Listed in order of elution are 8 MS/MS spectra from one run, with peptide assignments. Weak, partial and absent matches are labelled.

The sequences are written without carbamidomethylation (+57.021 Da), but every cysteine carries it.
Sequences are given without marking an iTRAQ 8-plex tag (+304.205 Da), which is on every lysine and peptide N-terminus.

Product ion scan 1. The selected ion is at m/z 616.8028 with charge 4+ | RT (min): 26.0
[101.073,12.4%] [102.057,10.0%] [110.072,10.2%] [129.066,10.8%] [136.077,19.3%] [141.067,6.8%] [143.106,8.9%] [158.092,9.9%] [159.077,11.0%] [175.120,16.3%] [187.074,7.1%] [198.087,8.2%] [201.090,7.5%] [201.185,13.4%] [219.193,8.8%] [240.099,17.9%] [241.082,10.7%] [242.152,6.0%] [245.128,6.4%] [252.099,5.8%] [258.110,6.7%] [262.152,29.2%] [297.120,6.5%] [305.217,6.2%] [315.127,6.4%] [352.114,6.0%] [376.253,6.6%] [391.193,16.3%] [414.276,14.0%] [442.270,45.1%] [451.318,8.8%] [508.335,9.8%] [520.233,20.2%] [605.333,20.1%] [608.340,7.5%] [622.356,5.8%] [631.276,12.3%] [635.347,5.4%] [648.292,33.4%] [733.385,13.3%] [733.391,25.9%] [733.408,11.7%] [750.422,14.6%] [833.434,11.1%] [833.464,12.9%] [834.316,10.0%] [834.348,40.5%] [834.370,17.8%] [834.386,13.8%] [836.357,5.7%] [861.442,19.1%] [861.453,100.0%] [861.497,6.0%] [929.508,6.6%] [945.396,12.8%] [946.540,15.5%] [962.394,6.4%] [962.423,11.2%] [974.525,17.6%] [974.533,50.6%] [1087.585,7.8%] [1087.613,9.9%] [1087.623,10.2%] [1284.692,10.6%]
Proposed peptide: HYQQLLQSAEQGEQEESR [high]
Matched intensity: 63% | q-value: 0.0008 | Protein match: Plectin (PYGM, A0ABI7VTX6) | Residues: 1350-1367 | Organism: Felis catus | Measured neutral mass: 2463.182 Da
Explained peaks: y1 = 175.120, y2 = 262.152, y3 = 391.193, y4 = 520.233, y5 = 648.292, y7 = 834.348, y8 = 962.423, b1 = 442.270, b2 = 605.333, b3 = 733.391, b4 = 861.453, b5 = 974.533, b6 = 1087.623, b7^2+ = 608.340, y1-17 = 158.092, y2-17 = 245.128, y5-17 = 631.276, y8-17 = 945.396, b8-18 = 1284.692, a1 = 414.276, a5 = 946.540, internal-SA-18 = 141.067, internal-SA = 159.077, internal-EQ-18 = 240.099, internal-EQ = 258.110, internal-EQG-18 = 297.120, internal-EQG = 315.127, imm. H = 110.072, imm. Y = 136.077

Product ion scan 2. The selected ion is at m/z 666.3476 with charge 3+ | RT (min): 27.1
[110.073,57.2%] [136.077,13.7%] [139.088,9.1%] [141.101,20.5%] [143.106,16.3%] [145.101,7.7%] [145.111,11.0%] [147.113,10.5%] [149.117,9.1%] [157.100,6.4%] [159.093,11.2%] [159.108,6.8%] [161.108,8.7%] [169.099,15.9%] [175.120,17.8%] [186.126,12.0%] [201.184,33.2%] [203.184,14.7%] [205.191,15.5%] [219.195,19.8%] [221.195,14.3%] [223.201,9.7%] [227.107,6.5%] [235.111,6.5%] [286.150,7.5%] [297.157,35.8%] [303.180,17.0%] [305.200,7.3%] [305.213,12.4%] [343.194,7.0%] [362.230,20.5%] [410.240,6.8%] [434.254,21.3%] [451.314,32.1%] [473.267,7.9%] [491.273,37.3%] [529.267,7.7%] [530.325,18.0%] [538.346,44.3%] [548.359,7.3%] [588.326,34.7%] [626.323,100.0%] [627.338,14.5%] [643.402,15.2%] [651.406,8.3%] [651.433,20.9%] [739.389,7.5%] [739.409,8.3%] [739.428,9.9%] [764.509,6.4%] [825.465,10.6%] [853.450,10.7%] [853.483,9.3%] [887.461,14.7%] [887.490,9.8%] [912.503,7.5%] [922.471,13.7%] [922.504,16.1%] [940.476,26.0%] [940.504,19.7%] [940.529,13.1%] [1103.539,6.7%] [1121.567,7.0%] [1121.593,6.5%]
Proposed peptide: GPALEDFSHLPPEQR [high]
Matched intensity: 29% | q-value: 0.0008 | Protein match: Formin-binding protein 1-like (FNBP1L, A0ABI7YD32) | Residues: 389-403 | Organism: Felis catus | Measured neutral mass: 1996.021 Da
Explained peaks: y1 = 175.120, y2 = 303.180, y4 = 529.267, y5 = 626.323, y6 = 739.409, b1 = 362.230, b3 = 530.325, b4 = 643.402, b6 = 887.490, b8 = 1121.567, y2-17 = 286.150, imm. H = 110.073, intact tag = 305.213

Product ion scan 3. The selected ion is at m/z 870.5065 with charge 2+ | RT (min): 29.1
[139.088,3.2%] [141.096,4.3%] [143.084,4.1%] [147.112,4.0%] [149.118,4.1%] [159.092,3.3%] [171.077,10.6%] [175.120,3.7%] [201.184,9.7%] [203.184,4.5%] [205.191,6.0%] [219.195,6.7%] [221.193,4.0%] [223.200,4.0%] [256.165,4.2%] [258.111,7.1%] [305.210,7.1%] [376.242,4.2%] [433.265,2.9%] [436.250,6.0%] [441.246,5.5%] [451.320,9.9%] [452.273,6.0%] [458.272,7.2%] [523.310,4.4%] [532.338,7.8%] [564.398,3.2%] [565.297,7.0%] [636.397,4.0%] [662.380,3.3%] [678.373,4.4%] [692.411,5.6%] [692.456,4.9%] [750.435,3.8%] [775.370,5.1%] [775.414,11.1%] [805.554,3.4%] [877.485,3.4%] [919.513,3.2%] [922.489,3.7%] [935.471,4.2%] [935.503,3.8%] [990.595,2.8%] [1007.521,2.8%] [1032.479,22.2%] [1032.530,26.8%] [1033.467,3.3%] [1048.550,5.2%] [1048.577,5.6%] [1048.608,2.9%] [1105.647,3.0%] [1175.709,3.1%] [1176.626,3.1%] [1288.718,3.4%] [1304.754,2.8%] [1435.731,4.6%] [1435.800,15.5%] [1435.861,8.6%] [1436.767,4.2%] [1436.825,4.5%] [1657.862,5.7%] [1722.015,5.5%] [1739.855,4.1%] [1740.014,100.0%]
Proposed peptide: MEIQEIQLK [low] or MELQEIQLK [low]
Measured neutral mass: 1738.998 Da
Explained peaks (first sequence): y1 = 451.320, y2 = 564.398, y3 = 692.456, y4 = 805.554, y7 = 1175.709, y8 = 1304.754, b1 = 436.250, b2 = 565.297, b3 = 678.373, b5 = 935.471, b6 = 1048.577, b7 = 1176.626, y6-17^2+ = 523.310, precursor = 1740.014, intact tag = 305.210

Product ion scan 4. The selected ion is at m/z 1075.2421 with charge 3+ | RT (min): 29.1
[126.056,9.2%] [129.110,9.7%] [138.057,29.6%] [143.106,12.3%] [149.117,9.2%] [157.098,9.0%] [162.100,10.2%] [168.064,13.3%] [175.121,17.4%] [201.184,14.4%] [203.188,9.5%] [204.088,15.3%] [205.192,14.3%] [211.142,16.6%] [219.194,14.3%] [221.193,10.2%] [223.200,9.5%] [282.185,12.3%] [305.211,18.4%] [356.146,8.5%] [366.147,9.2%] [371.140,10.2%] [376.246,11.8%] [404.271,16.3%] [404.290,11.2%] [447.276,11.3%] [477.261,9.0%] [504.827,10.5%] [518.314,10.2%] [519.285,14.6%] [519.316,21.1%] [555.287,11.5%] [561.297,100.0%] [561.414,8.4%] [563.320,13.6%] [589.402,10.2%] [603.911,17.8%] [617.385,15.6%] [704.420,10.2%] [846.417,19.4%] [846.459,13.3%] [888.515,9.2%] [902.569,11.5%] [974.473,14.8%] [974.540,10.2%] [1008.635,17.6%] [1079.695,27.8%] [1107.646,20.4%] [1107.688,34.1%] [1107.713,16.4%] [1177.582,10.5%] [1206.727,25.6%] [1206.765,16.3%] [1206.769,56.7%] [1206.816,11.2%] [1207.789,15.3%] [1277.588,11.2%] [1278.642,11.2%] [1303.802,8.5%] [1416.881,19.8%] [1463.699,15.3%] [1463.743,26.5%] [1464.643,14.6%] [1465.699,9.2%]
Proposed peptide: VDKGVVPLAGTDGETTTQGLDGLSER [fairly high]
Matched intensity: 34% | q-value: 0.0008 | Protein match: Fructose-bisphosphate aldolase (ALDOC, A0ABI7ZFD5) | Residues: 109-134 | Organism: Felis catus | Measured neutral mass: 3222.704 Da
Explained peaks: y1 = 175.121, y5 = 561.297, y8 = 846.417, y9 = 974.473, y14 = 1463.699, b2 = 519.316, b4 = 1008.635, b4^2+ = 504.827, b5 = 1107.688, b6 = 1206.765, b7 = 1303.802, b8 = 1416.881, a5 = 1079.695, internal-DKGV = 704.420, intact tag = 305.211

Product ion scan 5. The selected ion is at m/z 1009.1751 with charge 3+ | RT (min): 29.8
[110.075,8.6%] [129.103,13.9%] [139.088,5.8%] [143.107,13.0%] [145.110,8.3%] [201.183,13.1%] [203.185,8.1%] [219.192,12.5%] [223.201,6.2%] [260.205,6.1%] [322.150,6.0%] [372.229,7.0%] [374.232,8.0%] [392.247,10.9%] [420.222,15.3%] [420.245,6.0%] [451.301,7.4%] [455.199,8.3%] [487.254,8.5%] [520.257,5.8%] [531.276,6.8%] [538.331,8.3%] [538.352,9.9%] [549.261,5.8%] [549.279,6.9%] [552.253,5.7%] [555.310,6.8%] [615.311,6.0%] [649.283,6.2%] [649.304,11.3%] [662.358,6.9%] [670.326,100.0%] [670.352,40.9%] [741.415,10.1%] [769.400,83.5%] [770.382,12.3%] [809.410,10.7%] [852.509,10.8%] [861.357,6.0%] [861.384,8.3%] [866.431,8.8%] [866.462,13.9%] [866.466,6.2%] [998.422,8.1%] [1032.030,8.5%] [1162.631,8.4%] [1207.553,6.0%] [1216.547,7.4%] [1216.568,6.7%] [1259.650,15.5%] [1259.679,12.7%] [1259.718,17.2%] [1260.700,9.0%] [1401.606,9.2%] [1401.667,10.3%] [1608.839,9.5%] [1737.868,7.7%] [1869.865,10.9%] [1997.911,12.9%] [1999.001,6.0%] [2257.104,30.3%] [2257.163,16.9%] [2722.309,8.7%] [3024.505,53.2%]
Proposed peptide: SYDVPPPPMEPDHPFYSNISK [high]
Matched intensity: 42% | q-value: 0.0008 | Protein match: Phosphoglycerate mutase (PGAM1, A0ABI7Y6N8) | Residues: 196-216 | Organism: Felis catus | Measured neutral mass: 3024.503 Da
Explained peaks: y2 = 538.352, y5 = 852.509, y7 = 1162.631, y8 = 1259.679, y11 = 1608.839, y12 = 1737.868, y15^2+ = 1032.030, y17 = 2257.104, b1 = 392.247, b2 = 555.310, b3 = 670.326, b4 = 769.400, b5 = 866.462, y4-18^2+ = 374.232, internal-PPME = 455.199, internal-PPPPM = 520.257, internal-PPPME = 552.253, internal-PPPPME = 649.304

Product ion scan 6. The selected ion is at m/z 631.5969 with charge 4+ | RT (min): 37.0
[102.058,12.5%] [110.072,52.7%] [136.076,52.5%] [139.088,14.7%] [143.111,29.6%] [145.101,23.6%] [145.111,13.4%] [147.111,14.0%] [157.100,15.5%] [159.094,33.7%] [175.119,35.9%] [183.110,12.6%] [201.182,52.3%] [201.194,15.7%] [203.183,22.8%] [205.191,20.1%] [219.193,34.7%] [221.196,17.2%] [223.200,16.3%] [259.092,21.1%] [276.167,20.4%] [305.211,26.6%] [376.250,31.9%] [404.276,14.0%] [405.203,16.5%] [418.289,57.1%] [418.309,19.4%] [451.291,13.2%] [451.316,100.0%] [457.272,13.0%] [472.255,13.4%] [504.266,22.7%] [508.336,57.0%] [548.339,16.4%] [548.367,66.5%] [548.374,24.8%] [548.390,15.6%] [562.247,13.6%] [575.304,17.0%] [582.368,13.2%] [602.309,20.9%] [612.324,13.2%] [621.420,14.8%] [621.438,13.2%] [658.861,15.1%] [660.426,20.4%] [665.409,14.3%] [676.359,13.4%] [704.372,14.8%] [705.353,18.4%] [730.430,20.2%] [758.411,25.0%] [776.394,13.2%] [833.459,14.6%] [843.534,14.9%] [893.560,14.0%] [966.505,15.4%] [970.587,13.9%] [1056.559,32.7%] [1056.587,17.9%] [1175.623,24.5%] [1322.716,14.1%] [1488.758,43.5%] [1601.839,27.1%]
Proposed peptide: ILEGHSDFINGLVFEPK [low]
Measured neutral mass: 2522.358 Da
Explained peaks: y1 = 451.316, y2 = 548.374, b1 = 418.289, b3 = 660.426, b7 = 1056.559, b8^2+ = 602.309, b9^2+ = 658.861, imm. H = 110.072, intact tag = 305.211

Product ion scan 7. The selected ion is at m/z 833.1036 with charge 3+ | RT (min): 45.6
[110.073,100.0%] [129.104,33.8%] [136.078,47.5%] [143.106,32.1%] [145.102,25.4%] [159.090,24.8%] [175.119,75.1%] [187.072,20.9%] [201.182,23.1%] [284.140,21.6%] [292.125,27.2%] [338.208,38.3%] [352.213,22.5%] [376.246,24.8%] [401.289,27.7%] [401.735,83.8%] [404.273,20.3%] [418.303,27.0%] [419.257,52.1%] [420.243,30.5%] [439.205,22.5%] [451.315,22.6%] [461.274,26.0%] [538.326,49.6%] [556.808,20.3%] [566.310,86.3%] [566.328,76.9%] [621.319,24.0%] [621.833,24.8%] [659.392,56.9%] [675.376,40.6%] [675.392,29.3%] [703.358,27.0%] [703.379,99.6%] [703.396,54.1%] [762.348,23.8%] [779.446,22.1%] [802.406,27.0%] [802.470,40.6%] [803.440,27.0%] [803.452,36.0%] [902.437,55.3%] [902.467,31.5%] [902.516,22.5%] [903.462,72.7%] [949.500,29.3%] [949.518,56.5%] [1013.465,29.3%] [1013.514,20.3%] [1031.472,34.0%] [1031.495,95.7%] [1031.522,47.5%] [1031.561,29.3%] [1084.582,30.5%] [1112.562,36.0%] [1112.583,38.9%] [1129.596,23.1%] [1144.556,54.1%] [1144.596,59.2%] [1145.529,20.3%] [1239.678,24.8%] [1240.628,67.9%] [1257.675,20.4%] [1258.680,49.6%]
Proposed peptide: NFHVFYQLLEGGEEELLR [high]
Matched intensity: 43% | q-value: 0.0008 | Protein match: Myosin IC (MYO1C, A0ABI8ALD7) | Residues: 217-234 | Organism: Felis catus | Measured neutral mass: 2496.289 Da
Explained peaks: y1 = 175.119, y3 = 401.289, y8 = 902.467, y9 = 1031.495, y10 = 1144.596, y11 = 1257.675, b1 = 419.257, b2 = 566.328, b3 = 703.379, b4^2+ = 401.735, b5 = 949.518, b6 = 1112.583, b7 = 1240.628, y11-18 = 1239.678, y17-17^2+ = 1031.522, a2 = 538.326, a3 = 675.392, internal-EG = 187.072, imm. H = 110.073, imm. Y = 136.078

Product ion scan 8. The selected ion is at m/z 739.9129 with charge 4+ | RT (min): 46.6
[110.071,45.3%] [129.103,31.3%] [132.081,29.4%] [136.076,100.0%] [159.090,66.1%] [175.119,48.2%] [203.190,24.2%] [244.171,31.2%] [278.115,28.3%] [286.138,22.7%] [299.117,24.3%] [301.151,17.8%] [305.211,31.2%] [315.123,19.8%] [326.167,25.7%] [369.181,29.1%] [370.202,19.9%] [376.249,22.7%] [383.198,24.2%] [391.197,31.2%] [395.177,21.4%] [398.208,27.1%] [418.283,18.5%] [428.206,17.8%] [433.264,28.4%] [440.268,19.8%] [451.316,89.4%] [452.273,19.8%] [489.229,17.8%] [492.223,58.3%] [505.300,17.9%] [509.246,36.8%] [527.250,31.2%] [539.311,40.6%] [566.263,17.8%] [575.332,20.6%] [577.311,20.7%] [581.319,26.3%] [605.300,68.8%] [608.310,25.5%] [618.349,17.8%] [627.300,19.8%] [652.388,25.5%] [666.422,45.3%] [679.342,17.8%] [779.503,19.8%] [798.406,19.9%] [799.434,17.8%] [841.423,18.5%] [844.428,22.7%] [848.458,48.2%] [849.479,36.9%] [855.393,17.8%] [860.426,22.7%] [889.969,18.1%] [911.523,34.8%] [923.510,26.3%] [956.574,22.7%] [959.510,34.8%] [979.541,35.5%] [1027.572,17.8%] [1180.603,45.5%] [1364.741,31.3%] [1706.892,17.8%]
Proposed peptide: AYIFIDEAHITQALTWLSQK [fairly high]
Matched intensity: 25% | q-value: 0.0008 | Protein match: Alpha-2-macroglobulin (A2M, A0ABI7YCN6) | Residues: 1044-1063 | Organism: Felis catus | Measured neutral mass: 2955.622 Da
Explained peaks: y1 = 451.316, b1 = 376.249, b2 = 539.311, b3 = 652.388, b6 = 1027.572, b12 = 1706.892, internal-TQA = 301.151, imm. H = 110.071, imm. Y = 136.076, imm. W = 159.090, intact tag = 305.211

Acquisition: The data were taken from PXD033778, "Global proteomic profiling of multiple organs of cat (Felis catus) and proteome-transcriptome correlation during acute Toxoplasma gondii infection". Biological source: Felis catus. Conditions of this sample: time: 7 days post-infection. Digestion protease: trypsin. MS instrument: TripleTOF 5600.